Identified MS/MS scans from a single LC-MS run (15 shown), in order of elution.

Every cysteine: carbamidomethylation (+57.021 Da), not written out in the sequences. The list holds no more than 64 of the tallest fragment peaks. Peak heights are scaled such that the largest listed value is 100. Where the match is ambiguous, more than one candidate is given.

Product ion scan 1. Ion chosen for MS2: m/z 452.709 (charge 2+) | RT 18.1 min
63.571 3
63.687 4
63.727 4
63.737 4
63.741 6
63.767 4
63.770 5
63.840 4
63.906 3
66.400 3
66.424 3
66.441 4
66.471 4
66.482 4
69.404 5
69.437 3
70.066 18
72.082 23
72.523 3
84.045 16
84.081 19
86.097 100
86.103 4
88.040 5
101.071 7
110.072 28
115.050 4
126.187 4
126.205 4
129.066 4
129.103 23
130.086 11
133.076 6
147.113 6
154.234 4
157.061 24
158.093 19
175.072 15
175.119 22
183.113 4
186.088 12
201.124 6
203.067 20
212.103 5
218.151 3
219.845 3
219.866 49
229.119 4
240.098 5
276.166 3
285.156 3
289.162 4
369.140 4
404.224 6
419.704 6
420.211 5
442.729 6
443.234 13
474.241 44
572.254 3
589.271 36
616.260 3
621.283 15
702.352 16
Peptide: SDLDGQNR, probability 99%
Mods: none
Assigned peaks: 175.119: y1, 289.162: y2, 474.241: y4, 589.271: y5, 702.352: y6, 203.067: b2, 616.260: b6, 158.093: y1-NH3, 175.072: a2, 84.045: imm. Q-NH3, 86.097: imm. L/I, 88.040: imm. D, 101.071: imm. Q

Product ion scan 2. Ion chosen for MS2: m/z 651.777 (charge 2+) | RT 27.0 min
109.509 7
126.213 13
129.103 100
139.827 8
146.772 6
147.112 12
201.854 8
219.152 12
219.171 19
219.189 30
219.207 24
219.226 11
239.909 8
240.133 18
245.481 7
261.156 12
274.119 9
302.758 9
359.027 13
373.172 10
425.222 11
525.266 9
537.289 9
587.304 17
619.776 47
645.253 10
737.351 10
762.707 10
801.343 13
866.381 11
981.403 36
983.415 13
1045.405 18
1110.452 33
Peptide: KEDEGVYM(+15.99)CR, probability 90%
Mods: oxidation on M8
Assigned peaks: 645.253: y4, 801.343: y6, 1045.405: y8, 373.172: b3, 866.381: y7-CH4SO, 981.403: y8-CH4SO, 1110.452: y9-CH4SO, 240.133: b2-H2O, 619.776: p-CH4SO++

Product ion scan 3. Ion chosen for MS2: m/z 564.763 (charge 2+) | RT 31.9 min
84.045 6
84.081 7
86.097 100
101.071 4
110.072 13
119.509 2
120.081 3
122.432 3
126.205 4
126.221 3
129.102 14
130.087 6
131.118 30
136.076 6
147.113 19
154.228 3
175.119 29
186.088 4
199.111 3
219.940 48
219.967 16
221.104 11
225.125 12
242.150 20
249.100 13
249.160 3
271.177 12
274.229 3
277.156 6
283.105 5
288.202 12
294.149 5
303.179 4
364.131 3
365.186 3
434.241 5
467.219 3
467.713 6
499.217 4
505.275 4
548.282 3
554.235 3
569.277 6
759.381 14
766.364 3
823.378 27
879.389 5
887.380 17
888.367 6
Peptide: IQGNM(+15.99)GFAM(+15.99)K, probability 99%
Mods: oxidation on M5 and oxidation on M9
Assigned peaks: 147.113: y1, 294.149: y2, 365.186: y3, 569.277: y5, 887.380: y8, 242.150: b2, 129.102: y1-H2O, 130.087: y1-NH3, 505.275: y5-CH4SO, 823.378: y8-CH4SO, 225.125: b2-NH3, 271.177: a3, 84.045: imm. Q-NH3, 84.081: imm. K-NH3, 86.097: imm. L/I, 101.071: imm. Q, 120.081: imm. F

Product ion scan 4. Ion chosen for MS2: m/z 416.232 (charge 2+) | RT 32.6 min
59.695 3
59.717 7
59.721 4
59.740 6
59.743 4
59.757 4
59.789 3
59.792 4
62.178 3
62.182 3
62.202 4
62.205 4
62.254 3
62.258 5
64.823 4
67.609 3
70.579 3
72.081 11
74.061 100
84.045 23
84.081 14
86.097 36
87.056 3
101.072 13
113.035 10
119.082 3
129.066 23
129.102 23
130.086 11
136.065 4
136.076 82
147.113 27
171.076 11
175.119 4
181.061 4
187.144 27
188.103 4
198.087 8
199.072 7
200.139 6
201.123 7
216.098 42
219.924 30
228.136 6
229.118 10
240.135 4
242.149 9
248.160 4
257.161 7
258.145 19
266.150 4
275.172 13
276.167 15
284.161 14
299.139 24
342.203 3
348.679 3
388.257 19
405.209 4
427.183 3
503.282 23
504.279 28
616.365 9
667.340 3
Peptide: TNIDLQK, probability 99%
Mods: none
Assigned peaks: 147.113: y1, 275.172: y2, 388.257: y3, 503.282: y4, 616.365: y5, 216.098: b2, 129.102: y1-H2O, 130.086: y1-NH3, 257.161: y2-H2O, 258.145: y2-NH3, 198.087: b2-H2O, 199.072: b2-NH3, 427.183: b4-NH3, 667.340: b6-H2O, 74.061: a1, 188.103: a2, 342.203: int(IDL), 84.045: imm. Q-NH3, 84.081: imm. K-NH3, 86.097: imm. L/I, 87.056: imm. N, 101.072: imm. Q

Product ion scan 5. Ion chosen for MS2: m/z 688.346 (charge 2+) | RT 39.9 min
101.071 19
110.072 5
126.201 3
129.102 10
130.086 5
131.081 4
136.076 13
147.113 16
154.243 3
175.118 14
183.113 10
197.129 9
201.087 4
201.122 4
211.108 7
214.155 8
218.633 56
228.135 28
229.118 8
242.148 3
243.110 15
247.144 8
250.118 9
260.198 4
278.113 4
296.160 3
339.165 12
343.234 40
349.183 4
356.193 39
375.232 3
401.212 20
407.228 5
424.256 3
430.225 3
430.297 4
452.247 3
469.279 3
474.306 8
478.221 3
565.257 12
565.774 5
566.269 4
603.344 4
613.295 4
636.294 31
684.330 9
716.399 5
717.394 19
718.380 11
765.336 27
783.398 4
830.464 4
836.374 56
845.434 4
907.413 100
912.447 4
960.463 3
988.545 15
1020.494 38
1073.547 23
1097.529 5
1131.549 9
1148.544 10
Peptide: LNQLAAEASESSR, probability 99%
Mods: none
Assigned peaks: 175.118: y1, 349.183: y3, 478.221: y4, 565.257: y5, 636.294: y6, 765.336: y7, 836.374: y8, 907.413: y9, 1020.494: y10, 1148.544: y11, 228.135: b2, 356.193: b3, 469.279: b4, 565.774: y11-H2O++, 566.269: y11-NH3++, 211.108: b2-NH3, 339.165: b3-NH3, 452.247: b4-NH3, 201.087: int(AE), 214.155: int(QL-CO), 242.148: int(QL), 243.110: int(NQ), 101.071: imm. Q
Likely interfering peptide: NYNAEVAPDPER, charge 2, m/z 687.82; its peaks: 278.113: b2, 401.212: y3, 613.295: y5, 684.330: y6, 783.398: y7, 912.447: y8

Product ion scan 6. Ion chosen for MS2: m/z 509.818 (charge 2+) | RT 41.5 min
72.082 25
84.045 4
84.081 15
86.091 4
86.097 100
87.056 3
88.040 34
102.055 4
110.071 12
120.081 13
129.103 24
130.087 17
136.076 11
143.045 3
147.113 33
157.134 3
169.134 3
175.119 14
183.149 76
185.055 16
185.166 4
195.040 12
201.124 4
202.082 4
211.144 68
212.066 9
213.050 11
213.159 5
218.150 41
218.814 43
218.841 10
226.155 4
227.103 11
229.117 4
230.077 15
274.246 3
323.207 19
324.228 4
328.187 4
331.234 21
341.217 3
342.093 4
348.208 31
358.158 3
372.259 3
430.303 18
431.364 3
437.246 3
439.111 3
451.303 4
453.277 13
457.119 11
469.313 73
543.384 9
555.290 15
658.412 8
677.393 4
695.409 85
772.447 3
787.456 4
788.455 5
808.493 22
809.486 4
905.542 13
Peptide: IPLPEPPKK, probability 99%
Mods: none
Assigned peaks: 147.113: y1, 372.259: y3, 469.313: y4, 695.409: y6, 348.208: y6++, 808.493: y7, 905.542: y8, 453.277: y8++, 211.144: b2, 324.228: b3, 129.103: y1-H2O, 130.087: y1-NH3, 451.303: y4-H2O, 677.393: y6-H2O, 183.149: a2, 226.155: int(PK), 227.103: int(PE), 323.207: int(PPK), 84.045: imm. E-H2O, 84.081: imm. K-NH3, 86.097: imm. L/I, 102.055: imm. E
Likely interfering peptide: DNEDIVIAK, charge 2, m/z 508.77; its peaks: 218.150: y2, 230.077: b2, 331.234: y3, 430.303: y4, 543.384: y5, 658.412: y6, 787.456: y7

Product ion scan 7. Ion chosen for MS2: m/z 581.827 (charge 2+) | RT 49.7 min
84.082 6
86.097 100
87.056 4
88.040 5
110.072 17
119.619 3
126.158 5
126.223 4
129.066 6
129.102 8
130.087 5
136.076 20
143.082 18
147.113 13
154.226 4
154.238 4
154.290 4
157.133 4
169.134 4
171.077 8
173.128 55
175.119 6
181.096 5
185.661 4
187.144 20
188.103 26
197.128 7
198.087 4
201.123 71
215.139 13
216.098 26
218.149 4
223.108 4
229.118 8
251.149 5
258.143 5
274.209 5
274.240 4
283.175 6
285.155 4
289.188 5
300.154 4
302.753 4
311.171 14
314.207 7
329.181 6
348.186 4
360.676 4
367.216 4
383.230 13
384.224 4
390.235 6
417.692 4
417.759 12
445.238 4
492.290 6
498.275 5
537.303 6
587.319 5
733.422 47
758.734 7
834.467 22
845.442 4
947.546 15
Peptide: NTLTPVFTAAK, probability 99%
Mods: none
Assigned peaks: 147.113: y1, 218.149: y2, 289.188: y3, 390.235: y4, 537.303: y5, 733.422: y7, 367.216: y7++, 834.467: y8, 947.546: y9, 216.098: b2, 329.181: b3, 129.102: y1-H2O, 130.087: y1-NH3, 201.123: y2-NH3, 198.087: b2-H2O, 311.171: b3-H2O, 87.056: a1, 188.103: a2, 143.082: int(AA), 169.134: int(PV-CO), 187.144: int(TL-CO), 197.128: int(PV), 215.139: int(TL), 587.319: int(PVFTAA), 84.082: imm. K-NH3, 86.097: imm. L/I

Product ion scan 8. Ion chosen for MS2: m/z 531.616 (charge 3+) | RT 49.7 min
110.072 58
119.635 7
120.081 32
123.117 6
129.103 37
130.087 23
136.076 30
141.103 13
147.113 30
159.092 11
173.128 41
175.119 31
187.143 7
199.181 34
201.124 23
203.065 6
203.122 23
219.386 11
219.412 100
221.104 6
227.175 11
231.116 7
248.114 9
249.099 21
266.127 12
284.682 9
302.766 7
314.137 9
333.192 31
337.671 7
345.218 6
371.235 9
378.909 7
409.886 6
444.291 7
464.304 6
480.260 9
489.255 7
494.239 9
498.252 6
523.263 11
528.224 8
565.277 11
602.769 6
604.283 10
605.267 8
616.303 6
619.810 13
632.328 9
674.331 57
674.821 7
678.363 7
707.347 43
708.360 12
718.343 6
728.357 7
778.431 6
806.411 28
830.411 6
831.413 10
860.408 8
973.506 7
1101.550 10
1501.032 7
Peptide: LLQHQLDQHFWK, probability 99%
Mods: none
Assigned peaks: 147.113: y1, 333.192: y2, 480.260: y3, 860.408: y6, 973.506: y7, 1101.550: y8, 619.810: y9++, 227.175: b2, 129.103: y1-H2O, 130.087: y1-NH3, 728.357: y5-NH3, 674.821: y10-H2O++, 199.181: a2, 494.239: int(HQLD), 528.224: int(DQHF), 110.072: imm. H, 120.081: imm. F, 159.092: imm. W

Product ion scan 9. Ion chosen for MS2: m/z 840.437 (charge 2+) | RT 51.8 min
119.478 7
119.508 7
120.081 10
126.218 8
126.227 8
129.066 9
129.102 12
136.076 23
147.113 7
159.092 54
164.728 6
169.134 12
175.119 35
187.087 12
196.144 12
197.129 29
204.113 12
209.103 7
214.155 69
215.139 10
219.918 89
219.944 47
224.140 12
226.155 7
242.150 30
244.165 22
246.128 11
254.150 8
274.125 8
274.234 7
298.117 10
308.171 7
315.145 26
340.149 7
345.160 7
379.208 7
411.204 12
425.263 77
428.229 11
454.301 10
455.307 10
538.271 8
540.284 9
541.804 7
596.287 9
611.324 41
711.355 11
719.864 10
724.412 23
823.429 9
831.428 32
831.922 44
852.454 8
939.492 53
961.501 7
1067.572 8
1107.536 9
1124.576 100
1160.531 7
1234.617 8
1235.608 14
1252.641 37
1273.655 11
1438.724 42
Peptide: QIWQGQSQIADHLR, probability 99%
Mods: none
Assigned peaks: 175.119: y1, 425.263: y3, 540.284: y4, 611.324: y5, 724.412: y6, 852.454: y7, 939.492: y8, 1067.572: y9, 1124.576: y10, 1252.641: y11, 1438.724: y12, 719.864: y12++, 242.150: b2, 428.229: b3, 1107.536: y10-NH3, 1234.617: y11-H2O, 1235.608: y11-NH3, 711.355: y12-NH3++, 224.140: b2-H2O, 411.204: b3-NH3, 538.271: b4-H2O, 596.287: b5-NH3, 214.155: a2, 831.428: p-H2O++, 831.922: p-NH3++, 315.145: int(WQ), 159.092: imm. W

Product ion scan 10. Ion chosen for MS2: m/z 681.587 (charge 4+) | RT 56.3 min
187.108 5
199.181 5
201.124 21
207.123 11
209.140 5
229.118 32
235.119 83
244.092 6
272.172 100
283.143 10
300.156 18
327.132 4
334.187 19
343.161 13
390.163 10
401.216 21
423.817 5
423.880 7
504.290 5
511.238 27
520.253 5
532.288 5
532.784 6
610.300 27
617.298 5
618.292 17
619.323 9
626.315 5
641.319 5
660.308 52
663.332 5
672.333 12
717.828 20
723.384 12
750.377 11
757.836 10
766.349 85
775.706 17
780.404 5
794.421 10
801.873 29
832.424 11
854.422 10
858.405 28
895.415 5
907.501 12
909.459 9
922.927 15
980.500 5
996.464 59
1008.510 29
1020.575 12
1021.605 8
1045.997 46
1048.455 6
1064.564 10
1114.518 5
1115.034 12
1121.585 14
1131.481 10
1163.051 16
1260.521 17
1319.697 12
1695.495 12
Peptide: IDAVPHVFEIAPDNQNQYRDEPR, probability 99%
Mods: none
Assigned peaks: 272.172: y2, 401.216: y3, 672.333: y5, 660.308: y10++, 717.828: y11++, 766.349: y12++, 511.238: y12+++, 801.873: y13++, 858.405: y14++, 922.927: y15++, 996.464: y16++, 1045.997: y17++, 1114.518: y18++, 1163.051: y19++, 775.706: y19+++, 229.118: b2, 300.156: b3, 1008.510: b9, 1121.585: b10, 757.836: y12-NH3++, 201.124: a2, 207.123: int(PH-CO), 235.119: int(PH), 327.132: int(PDN), 334.187: int(VPH), 610.300: int(PHVFE), 723.384: int(PHVFEI)

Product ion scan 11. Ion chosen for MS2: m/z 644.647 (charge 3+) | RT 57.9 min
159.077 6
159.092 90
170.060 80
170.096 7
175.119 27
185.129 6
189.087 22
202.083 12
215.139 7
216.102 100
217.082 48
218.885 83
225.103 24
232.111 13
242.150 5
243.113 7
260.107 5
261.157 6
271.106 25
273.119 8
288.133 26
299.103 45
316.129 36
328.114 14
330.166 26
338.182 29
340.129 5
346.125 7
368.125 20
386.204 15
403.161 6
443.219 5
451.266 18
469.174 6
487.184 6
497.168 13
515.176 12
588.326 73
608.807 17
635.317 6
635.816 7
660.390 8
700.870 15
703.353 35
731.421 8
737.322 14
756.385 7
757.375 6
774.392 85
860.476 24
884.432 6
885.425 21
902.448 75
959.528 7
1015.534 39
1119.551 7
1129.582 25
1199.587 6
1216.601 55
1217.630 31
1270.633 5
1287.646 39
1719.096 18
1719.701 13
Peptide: WESEIASNLQADHLYR, probability 99%
Mods: none
Assigned peaks: 175.119: y1, 338.182: y2, 451.266: y3, 588.326: y4, 703.353: y5, 774.392: y6, 902.448: y7, 1015.534: y8, 1129.582: y9, 1216.601: y10, 608.807: y10++, 1287.646: y11, 700.870: y12++, 316.129: b2, 403.161: b3, 756.385: y6-H2O, 884.432: y7-H2O, 885.425: y7-NH3, 443.219: y7-NH3++, 1199.587: y10-NH3, 635.317: y11-H2O++, 635.816: y11-NH3++, 288.133: a2, 159.077: int(AS), 185.129: int(IA), 189.087: int(ES-CO), 202.083: int(SN), 217.082: int(ES), 242.150: int(LQ), 273.119: int(ASN), 328.114: int(ESE-H2O), 330.166: int(SEI), 346.125: int(ESE), 386.204: int(IASN), 159.092: imm. W

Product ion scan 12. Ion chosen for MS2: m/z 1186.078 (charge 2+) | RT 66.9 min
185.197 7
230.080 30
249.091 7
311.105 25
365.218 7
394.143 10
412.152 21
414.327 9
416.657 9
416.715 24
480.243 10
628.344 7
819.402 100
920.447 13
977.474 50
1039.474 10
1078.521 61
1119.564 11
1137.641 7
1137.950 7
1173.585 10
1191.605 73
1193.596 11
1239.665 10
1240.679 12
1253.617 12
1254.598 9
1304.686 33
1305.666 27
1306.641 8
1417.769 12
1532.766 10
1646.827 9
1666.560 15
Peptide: YM(+15.99)TLEANDLILTGTPNGADAFK, probability 99%
Mods: oxidation on M2
Assigned peaks: 365.218: y3, 480.243: y4, 819.402: y8, 920.447: y9, 977.474: y10, 1078.521: y11, 1191.605: y12, 1304.686: y13, 1417.769: y14, 1532.766: y15, 1646.827: y16, 311.105: b2, 412.152: b3, 1173.585: y12-H2O, 394.143: b3-H2O, 249.091: int(M(+15.99)T)

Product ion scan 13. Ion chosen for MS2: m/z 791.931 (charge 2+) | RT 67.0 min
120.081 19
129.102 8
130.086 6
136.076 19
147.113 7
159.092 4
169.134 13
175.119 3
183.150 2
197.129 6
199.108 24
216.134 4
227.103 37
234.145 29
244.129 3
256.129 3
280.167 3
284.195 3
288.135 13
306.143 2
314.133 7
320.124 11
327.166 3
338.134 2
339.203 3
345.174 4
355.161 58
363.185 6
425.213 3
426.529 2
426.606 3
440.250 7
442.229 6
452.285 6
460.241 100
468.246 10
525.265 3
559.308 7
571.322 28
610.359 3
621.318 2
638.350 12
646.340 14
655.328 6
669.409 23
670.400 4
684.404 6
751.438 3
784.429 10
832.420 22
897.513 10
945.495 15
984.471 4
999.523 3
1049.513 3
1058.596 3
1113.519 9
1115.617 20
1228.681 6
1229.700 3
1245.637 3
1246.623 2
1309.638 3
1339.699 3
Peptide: PEQLGLLWSVPESK, probability 99%
Mods: none
Assigned peaks: 147.113: y1, 234.145: y2, 363.185: y3, 460.241: y4, 559.308: y5, 646.340: y6, 832.420: y7, 945.495: y8, 1058.596: y9, 1115.617: y10, 1228.681: y11, 227.103: b2, 355.161: b3, 468.246: b4, 525.265: b5, 638.350: b6, 751.438: b7, 129.102: y1-H2O, 130.086: y1-NH3, 216.134: y2-H2O, 345.174: y3-H2O, 442.229: y4-H2O, 338.134: b3-NH3, 621.318: b6-NH3, 199.108: a2, 327.166: a3, 440.250: a4, 610.359: a6, 169.134: int(VP-CO), 197.129: int(VP), 284.195: int(LGL), 314.133: int(PES), 159.092: imm. W

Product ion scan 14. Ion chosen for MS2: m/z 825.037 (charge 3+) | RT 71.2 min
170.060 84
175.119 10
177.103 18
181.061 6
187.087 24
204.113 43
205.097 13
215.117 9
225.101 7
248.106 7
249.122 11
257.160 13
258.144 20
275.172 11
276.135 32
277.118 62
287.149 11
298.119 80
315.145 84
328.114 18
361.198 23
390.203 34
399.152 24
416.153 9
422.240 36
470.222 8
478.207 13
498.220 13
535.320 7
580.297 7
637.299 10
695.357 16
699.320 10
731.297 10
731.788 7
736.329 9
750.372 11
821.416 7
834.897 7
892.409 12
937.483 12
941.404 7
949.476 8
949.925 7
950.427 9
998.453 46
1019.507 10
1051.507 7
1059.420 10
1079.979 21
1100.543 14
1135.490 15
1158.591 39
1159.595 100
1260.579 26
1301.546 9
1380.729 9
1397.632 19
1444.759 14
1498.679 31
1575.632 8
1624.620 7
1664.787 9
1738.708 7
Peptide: WQYPDDAVTHCYLECIFQK, probability 99%
Mods: only the fixed ones
Assigned peaks: 275.172: y2, 422.240: y3, 535.320: y4, 695.357: y5, 937.483: y7, 1100.543: y8, 1260.579: y9, 1397.632: y10, 699.320: y10++, 1498.679: y11, 834.897: y13++, 892.409: y14++, 949.925: y15++, 998.453: y16++, 1079.979: y17++, 315.145: b2, 478.207: b3, 257.160: y2-H2O, 258.144: y2-NH3, 941.404: y15-NH3++, 1135.490: y18-NH3++, 298.119: b2-NH3, 287.149: a2, 328.114: int(PDD), 399.152: int(PDDA), 498.220: int(PDDAV), 950.427: y15++ isotope

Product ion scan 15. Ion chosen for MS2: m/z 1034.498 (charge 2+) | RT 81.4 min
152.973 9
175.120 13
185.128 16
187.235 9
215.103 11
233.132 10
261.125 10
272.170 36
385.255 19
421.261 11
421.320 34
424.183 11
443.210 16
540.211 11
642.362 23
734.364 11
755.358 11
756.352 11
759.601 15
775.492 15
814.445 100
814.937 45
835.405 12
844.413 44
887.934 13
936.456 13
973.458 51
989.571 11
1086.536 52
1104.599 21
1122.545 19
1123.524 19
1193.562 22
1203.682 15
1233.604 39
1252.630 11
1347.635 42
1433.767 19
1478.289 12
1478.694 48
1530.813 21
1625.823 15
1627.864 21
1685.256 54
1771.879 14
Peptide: VDLDFMNFLESDQELPR, probability 90%
Mods: none
Assigned peaks: 175.120: y1, 272.170: y2, 385.255: y3, 642.362: y5, 844.413: y7, 973.458: y8, 1086.536: y9, 1233.604: y10, 1347.635: y11, 1478.694: y12, 215.103: b2, 443.210: b4

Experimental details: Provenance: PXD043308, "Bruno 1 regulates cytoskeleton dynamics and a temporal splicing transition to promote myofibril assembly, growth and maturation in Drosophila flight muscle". The sample was taken from Drosophila melanogaster. The study examines how the CELF family RNA-binding protein Bruno 1 (Bru1) controls myofibril assembly, growth and maturation and a developmental splicing transition in Drosophila indirect flight muscle. Whole-proteome label-free mass spectrometry compared control (w1118) and bru1 mutant (bru1M2) flight muscle at 72 h after puparium formation and in 1-day adults, with 4 biological replicates per genotype, alongside mRNA-Seq. Sample details: material: flight muscle. Enzyme used for proteolysis: trypsin. The fragmentation method was HCD, and the measurements were made on Q Exactive HF.